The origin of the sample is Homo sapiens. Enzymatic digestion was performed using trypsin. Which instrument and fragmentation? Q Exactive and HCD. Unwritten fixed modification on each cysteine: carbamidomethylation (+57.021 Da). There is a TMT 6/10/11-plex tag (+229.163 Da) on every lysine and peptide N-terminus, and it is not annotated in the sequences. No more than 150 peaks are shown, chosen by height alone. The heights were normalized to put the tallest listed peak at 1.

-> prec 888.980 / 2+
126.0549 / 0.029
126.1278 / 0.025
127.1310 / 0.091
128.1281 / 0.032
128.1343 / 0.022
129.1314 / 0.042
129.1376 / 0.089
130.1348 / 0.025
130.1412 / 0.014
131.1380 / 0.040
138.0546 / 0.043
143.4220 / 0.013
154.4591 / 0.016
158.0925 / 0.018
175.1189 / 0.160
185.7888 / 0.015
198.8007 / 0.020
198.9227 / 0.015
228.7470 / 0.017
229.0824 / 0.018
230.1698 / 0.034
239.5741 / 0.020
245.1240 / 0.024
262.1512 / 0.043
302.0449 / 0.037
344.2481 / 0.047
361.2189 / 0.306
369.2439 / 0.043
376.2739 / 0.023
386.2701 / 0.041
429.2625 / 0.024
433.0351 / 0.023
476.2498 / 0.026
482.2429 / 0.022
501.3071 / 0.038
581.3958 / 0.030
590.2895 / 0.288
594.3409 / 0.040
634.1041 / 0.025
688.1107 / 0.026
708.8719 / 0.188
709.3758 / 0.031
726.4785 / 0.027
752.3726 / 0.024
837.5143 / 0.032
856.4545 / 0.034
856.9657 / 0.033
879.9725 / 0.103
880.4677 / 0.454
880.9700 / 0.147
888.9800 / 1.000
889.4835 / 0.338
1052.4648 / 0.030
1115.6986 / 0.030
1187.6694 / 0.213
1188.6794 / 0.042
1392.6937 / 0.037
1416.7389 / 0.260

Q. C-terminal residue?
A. R (arginine).

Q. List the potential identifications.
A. RVLQQFADNDVSR
Confidence: 99%

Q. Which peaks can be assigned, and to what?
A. 126.1278 = reporter ion; 127.1310 = reporter ion; 128.1281 = reporter ion; 128.1343 = reporter ion; 129.1314 = reporter ion; 129.1376 = reporter ion; 130.1348 = reporter ion; 130.1412 = reporter ion; 131.1380 = reporter ion; 158.0925 = y1-NH3; 175.1189 = y1; 230.1698 = tag ion; 245.1240 = y2-NH3; 262.1512 = y2; 361.2189 = y3; 386.2701 = b1; 476.2498 = y4; 501.3071 = b6^2; 581.3958 = b3-NH3; 590.2895 = y5; 594.3409 = b8^2; 708.8719 = b10^2; 709.3758 = b10^2 iso1; 726.4785 = b4; 837.5143 = b5-NH3; 879.9725 = prec-H2O^2; 880.4677 = prec-NH3^2; 880.9700 = prec-NH3^2 iso1; 888.9800 = prec^2; 889.4835 = prec^2 iso1; 1187.6694 = b8; 1188.6794 = b8 iso1; 1416.7389 = b10

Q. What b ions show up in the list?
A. b1, b4, b6, b8 and b10.